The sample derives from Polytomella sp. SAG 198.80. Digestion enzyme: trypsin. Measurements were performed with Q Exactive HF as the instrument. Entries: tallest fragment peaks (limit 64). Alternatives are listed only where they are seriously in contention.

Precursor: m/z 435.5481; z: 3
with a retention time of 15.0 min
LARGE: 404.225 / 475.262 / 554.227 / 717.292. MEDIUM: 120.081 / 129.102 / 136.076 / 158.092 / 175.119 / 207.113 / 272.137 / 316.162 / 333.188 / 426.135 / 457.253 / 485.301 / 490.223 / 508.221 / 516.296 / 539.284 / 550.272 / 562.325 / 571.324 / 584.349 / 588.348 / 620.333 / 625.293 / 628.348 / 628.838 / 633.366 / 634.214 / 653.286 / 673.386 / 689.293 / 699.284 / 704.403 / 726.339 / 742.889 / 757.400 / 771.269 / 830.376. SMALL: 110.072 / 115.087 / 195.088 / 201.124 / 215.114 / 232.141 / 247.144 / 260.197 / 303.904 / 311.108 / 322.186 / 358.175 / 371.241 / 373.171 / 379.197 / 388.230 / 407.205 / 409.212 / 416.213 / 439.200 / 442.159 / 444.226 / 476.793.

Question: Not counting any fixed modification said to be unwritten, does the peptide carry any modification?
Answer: Yes, the peptide carries oxidation on M2.

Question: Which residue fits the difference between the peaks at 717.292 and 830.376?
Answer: The residue matching the gap of 113.084 is leucine or isoleucine (L/I), residue mass 113.084.

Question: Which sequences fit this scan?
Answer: KM(ox)YDYLAATGR (prob. 99%)

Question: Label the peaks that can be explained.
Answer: 136.076 immonium Y, 158.092 y_1-NH3, 175.119 y_1, 215.114 y_2-NH3, 232.141 y_2, 311.108 int(M(ox)Y), 316.162 y_3-NH3, 333.188 y_3, 404.225 y_4, 426.135 int(M(ox)YD), 439.200 b_3, 442.159 int(YDY), 457.253 y_5-H2O, 475.262 y_5, 554.227 b_4, 571.324 y_6-NH3, 588.348 y_6, 689.293 a_5, 699.284 b_5-H2O, 717.292 b_5, 830.376 b_6